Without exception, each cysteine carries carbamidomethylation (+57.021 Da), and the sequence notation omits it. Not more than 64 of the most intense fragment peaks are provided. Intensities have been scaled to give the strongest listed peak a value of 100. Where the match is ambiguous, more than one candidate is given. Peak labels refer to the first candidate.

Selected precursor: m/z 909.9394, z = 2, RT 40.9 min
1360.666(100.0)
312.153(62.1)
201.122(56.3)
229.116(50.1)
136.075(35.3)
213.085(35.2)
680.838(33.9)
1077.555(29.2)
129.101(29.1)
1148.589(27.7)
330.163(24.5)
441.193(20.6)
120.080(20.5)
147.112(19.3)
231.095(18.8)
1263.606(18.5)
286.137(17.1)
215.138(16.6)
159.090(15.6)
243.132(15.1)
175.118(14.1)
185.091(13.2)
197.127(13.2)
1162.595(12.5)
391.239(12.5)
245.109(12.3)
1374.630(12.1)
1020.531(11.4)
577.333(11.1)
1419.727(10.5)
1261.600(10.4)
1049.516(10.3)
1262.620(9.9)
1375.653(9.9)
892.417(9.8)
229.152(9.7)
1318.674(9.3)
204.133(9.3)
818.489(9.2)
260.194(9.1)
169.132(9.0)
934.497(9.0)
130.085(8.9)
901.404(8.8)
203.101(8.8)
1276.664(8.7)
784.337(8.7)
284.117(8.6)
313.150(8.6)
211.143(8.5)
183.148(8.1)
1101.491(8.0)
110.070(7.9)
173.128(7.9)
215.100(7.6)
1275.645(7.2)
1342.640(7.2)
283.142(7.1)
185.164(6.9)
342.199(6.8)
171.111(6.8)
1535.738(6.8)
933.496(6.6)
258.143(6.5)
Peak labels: 147.112 y1, 260.194 y2, 577.333 y5, 933.496 y8, 1020.531 y9, 1077.555 y10, 1148.589 y11, 1263.606 y12, 1360.666 y13, 680.838 y13²⁺, 229.116 b2, 330.163 b3, 129.101 y1-H2O, 130.085 y1-NH3, 1342.640 y13-H2O, 312.153 b3-H2O, 441.193 b4-H2O, 201.122 a2, 171.111 int(AV), 185.091 int(PD-CO), 197.127 int(LT-H2O), 203.101 int(TE-CO), 213.085 int(PD), 215.138 int(LT), 231.095 int(TE)
Ranking: {"DLTEPDAGSDLQAVM(ox)LK": 0.99}
Formula: C76H127N19O30S; Calculated mass: 1817.8717 Da; Intensity explained: 61%; Bond coverage: 11 of 16; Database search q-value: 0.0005; Peptide ends: one end was not made by the enzyme; Stretches of unproven order: D1-L2, D10-Q12, A13-M15

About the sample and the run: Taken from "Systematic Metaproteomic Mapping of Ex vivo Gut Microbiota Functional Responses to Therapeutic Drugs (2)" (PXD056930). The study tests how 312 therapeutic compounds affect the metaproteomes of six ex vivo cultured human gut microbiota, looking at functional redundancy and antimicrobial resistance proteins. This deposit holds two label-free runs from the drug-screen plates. Sample details: organism: human gut metagenome; material: feces (ex vivo cultured gut microbiota). The digestion used trypsin. Instrument used: Orbitrap Exploris 480. Fragmentation used: HCD.